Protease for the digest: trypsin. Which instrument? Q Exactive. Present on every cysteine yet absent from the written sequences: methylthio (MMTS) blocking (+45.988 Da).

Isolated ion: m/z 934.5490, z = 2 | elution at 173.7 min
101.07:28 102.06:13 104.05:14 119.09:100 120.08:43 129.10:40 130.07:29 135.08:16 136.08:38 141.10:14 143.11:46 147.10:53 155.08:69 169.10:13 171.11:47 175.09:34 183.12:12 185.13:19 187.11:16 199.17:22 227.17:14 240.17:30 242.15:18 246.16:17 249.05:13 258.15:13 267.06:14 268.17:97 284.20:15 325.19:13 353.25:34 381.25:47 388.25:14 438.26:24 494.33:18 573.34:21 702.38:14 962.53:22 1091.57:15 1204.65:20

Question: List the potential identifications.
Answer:
1) GIIPGIILEFLEGQLQK: 95%

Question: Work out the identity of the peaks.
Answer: imm Q = 101.07, imm E = 102.06, imm F = 120.08, b2 = 171.11, y2-NH3 = 258.15, internal IPG = 268.17, b3 = 284.20, a4 = 353.25, b4 = 381.25, y3 = 388.25, internal PGIIL = 494.33, y5 = 573.34, y6 = 702.38, y8 = 962.53, y9 = 1091.57, y10 = 1204.65

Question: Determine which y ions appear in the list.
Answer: y3, y5, y6, y8, y9 and y10.

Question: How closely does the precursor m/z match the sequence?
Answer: Theory gives m/z 934.5482; the error is then +0.8 ppm.

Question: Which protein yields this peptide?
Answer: Patatin-13 (Q2MY38), residues 41 to 57 (not unique: other genes encoding it, 3).